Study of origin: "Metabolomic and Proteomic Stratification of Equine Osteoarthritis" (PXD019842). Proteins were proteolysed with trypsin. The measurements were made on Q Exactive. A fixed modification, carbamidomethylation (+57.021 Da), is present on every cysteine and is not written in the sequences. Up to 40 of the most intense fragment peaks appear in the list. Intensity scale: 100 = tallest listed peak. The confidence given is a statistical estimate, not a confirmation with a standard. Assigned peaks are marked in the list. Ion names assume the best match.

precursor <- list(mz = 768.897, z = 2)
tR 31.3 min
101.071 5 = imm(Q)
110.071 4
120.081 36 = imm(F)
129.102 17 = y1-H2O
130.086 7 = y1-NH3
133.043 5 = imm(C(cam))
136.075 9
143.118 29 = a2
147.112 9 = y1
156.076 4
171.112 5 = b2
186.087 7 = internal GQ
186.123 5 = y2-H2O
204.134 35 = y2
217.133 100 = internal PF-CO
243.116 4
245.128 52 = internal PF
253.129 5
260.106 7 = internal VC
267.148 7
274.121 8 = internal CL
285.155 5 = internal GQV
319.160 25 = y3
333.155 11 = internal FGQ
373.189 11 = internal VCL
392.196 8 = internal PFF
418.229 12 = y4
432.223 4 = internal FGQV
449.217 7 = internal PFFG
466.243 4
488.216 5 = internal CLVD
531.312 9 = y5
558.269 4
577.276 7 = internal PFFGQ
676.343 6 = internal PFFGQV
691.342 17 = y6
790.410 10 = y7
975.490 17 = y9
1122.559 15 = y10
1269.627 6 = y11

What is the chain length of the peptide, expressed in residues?
Its length is 14 residues.

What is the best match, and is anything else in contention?
GIPFFGQVCLVDGK (very high)